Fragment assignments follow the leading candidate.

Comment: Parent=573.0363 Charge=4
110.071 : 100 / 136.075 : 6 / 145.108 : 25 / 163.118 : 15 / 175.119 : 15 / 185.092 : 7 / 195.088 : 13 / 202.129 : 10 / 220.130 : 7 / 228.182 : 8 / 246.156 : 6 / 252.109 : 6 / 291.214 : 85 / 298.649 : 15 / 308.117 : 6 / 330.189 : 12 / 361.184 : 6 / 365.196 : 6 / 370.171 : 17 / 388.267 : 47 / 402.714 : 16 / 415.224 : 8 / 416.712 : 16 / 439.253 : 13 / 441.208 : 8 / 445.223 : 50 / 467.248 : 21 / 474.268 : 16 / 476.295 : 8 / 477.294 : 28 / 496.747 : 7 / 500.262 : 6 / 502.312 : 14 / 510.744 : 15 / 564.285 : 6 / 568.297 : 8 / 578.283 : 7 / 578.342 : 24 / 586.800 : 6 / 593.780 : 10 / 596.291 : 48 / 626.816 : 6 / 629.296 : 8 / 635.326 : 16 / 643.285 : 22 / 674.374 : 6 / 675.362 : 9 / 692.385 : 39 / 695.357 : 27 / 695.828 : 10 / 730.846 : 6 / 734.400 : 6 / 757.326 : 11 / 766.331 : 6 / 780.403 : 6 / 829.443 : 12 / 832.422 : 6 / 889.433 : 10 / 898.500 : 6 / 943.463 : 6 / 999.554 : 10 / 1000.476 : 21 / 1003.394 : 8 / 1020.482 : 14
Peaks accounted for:
ion	m/z
y1 +K(+144.10)	291.214
y2 +W	477.294
y3 +T	578.342
y4 +N	692.385
y5 +H	829.443
y5^2+	415.224
y9^2+	586.800
y10^2+ +P	635.326
b1 +(+144.10)-G	202.129
b2 +Q	330.189
b3 +H	467.248
b4 +E	596.291
b4^2+	298.649
b5 +V	695.357
b6 +H	832.422
b6^2+	416.712
b7 +G	889.433
b7^2+	445.223
b8 +M	1020.482
b8^2+	510.744
b13^2+	730.846
y4-H2O	674.374
y4-NH3	675.362
y10-NH3^2+	626.816
b4-H2O	578.283
b10-H2O^2+	593.780
b11-H2O^2+	629.296
a3	439.253
a4	568.297
int PS	185.092
int HG	195.088
int HN	252.109
int PSAN	370.171
int PSANA	441.208
imm(H)	110.071
intact tag	145.108
Putative peptide: (+144.10)-GQHEVHGMPSANAHNTWK(+144.10)
Probability correct: 0.99
Alternatives: nothing close
Molecular formula: C93[13C]6H149N31[15N]2O28S | Calculated monoisotopic mass: 2288.1113 Da | Mass error: +2.1 ppm | Share of listed intensity explained: 70% | Backbone bonds with an ion: 14 of 17 | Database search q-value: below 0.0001 | Species: Mus musculus | Observed mass: 2288.116 Da

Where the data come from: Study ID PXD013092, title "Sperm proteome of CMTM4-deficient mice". The sample derives from Mus musculus. The sample: material: sperm; itraq mix: Cmtm4 knockout and wild type. Proteolysis: trypsin. MS instrument: Q Exactive.